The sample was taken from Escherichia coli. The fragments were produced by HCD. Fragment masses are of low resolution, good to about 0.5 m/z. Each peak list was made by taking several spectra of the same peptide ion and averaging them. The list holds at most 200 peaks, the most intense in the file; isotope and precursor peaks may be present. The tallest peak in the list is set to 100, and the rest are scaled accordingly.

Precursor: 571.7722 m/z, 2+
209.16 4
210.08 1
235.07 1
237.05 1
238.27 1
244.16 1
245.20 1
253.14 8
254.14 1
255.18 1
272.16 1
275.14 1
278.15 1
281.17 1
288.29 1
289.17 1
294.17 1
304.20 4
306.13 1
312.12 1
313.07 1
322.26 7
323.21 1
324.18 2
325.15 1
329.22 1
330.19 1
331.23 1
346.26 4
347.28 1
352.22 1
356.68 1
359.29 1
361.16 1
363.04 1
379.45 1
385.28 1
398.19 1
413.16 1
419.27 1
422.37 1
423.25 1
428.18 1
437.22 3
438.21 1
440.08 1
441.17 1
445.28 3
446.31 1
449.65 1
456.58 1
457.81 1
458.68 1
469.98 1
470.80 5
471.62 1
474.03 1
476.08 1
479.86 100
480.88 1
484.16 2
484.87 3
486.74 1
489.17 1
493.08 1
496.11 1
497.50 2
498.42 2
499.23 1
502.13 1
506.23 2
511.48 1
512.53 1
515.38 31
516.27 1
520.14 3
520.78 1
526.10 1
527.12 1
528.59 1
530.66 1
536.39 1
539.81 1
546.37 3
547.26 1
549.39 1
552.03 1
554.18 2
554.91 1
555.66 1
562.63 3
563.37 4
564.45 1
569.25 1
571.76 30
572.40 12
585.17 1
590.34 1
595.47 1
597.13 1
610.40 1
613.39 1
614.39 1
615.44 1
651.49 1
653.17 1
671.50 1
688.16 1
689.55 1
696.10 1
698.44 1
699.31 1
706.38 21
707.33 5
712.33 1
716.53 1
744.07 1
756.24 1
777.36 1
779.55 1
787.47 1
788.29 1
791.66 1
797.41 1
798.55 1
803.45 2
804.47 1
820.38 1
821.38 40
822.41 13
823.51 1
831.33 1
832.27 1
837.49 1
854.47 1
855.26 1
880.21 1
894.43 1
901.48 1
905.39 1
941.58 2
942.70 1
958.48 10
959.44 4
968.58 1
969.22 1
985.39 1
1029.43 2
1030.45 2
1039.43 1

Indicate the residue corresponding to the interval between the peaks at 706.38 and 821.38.
The step is 115.00; aspartate (D) has residue mass 115.03 and matches it.

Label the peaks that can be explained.
346.26 y3 | 445.28 y4 | 546.37 y5 | 706.38 y6 | 821.38 y7 | 958.48 y8 | 479.86 y8++ | 515.38 y9++ | 322.26 b3 | 437.22 b4 | 484.87 b9++ | 470.80 y8-H2O++ | 304.20 b3-H2O | 438.21 b4 isotope | 446.31 y4 isotope | 547.26 y5 isotope | 707.33 y6 isotope | 822.41 y7 isotope | 959.44 y8 isotope

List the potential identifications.
IAHDC(cam)TVGNR (confidence 99%)